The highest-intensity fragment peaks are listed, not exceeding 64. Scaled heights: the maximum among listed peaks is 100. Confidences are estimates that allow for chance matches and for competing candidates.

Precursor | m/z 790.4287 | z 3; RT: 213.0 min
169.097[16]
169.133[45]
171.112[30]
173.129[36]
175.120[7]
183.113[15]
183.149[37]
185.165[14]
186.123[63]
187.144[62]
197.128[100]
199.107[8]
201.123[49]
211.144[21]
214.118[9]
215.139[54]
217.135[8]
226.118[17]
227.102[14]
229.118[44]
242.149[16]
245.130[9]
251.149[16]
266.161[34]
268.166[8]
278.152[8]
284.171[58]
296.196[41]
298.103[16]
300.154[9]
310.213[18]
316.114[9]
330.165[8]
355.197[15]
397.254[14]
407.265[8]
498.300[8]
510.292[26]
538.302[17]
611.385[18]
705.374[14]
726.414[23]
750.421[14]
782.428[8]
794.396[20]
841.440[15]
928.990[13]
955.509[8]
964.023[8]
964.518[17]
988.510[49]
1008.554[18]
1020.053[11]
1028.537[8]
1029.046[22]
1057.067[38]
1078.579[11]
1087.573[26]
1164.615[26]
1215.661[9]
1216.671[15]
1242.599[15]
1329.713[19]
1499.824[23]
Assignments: 197.128: b2-H2O; 187.144: a2; 284.171: y2; 215.139: b2; 201.123: int TV; 988.510: y8; 229.118: int VE; 296.196: b3-H2O; 173.129: int TV-CO; 266.161: y2-H2O; 171.112: int GL; 1087.573: y9; 1499.824: y13; 726.414: y6; 1329.713: y11; 611.385: y5; 964.518: y17^2 iso1; 251.149: int LH; 242.149: int LQ; 298.103: int EAD-H2O; 841.440: y7; 183.113: int TV-H2O; 355.197: y6-NH3^2; 397.254: y3; 750.421: y13^2; 316.114: int EAD; 300.154: int VEA; 1215.661: y10; 498.300: y4; 330.165: int TVE; 964.023: y17^2; 1028.537: y18^2; 955.509: y17-NH3^2
Candidate peptides:
1) LTVEADLQGLNKVFDDLTLHK [99%]
Formula: C106H173N27O34
Theoretical neutral mass: 2368.2638 Da
Neutral mass: 2368.264 Da
Residues whose order the peaks leave open: L1-T2, A5-Q8, G9-L10, H20-K21

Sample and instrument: In terms of species, the sample is from Homo sapiens. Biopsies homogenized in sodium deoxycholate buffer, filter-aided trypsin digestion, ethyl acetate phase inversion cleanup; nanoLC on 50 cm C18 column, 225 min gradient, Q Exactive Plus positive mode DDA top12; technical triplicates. Sample conditions: material: colon mucosa biopsy; clinical group: rheumatoid arthritis, gastrointestinal healthy; method: label-free LC-MS/MS, Q Exactive Plus, positive DDA. Proteolysis: trypsin. Fragmentation by HCD.